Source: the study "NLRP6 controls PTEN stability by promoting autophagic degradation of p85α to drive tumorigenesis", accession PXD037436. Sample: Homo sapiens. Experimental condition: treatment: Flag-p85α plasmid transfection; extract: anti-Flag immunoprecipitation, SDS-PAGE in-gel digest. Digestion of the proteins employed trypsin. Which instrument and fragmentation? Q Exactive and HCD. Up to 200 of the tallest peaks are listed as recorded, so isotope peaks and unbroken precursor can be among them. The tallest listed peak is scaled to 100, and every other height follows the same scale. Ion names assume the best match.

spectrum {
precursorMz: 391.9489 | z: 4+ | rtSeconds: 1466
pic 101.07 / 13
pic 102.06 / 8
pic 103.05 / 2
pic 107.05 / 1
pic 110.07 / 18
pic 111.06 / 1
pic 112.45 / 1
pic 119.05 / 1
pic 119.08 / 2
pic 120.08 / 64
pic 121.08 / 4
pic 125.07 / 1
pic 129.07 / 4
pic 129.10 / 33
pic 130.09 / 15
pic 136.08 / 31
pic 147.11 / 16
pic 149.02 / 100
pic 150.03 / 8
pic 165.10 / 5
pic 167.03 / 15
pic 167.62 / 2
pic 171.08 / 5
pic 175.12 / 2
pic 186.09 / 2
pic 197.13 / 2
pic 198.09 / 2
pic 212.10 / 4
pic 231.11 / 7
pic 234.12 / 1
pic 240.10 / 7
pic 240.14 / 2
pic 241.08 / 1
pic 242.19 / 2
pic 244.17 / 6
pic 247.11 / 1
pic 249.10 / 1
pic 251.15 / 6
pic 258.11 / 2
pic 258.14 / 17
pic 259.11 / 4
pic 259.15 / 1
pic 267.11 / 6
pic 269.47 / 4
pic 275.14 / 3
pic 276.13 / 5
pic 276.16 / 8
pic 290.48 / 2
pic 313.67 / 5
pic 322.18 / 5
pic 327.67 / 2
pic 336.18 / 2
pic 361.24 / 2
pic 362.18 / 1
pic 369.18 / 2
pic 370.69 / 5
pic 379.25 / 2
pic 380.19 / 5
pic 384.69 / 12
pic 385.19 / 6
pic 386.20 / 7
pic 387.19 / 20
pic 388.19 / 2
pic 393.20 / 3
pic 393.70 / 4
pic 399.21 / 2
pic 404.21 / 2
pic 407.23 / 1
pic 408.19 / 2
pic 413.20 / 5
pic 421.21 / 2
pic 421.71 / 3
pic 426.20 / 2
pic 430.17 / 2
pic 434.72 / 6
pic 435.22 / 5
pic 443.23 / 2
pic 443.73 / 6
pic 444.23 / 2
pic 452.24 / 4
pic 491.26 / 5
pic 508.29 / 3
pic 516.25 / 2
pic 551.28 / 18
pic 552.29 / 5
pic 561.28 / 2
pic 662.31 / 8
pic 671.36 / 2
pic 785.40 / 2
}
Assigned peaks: 147.11 is y1, 276.16 is y2, 404.21 is y3, 551.28 is y4, 662.31 is y10^2+, 242.19 is b2, 379.25 is b3, 508.29 is b4, 671.36 is b5, 336.18 is b5^2+, 785.40 is b6, 443.73 is b7^2+, 129.10 is y1-18, 130.09 is y1-17, 258.14 is y2-18, 386.20 is y3-18, 387.19 is y3-17, 361.24 is b3-18, 491.26 is b4-17, 327.67 is b5-17^2+, 384.69 is b6-17^2+, 434.72 is b7-18^2+, 435.22 is b7-17^2+, 240.10 is internal-QE-18, 249.10 is internal-HE-18, 251.15 is internal-LH, 258.11 is internal-QE, 267.11 is internal-HE, 276.13 is internal-QF, 362.18 is internal-LHE-18, 380.19 is internal-LHE, 430.17 is internal-HEY, 101.07 is Imm-Q, 102.06 is Imm-E, 110.07 is Imm-H, 120.08 is Imm-F, 136.08 is Imm-Y, 121.08 is Imm-F isotope, 259.15 is y2-18 isotope, 385.19 is b6-17^2+ isotope, 388.19 is y3-17 isotope, 444.23 is b7^2+ isotope, 552.29 is y4 isotope
Possible peptides:
1. KLHEYNTQFQEK, 0.99
Molecular formula: C70H105N19O22
Theoretical neutral mass: 1563.7682 Da
Precursor mass error: -1.1 ppm
Bonds covered: 10 of 11
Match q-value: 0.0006
Organism: Homo sapiens
Measured neutral mass: 1563.766 Da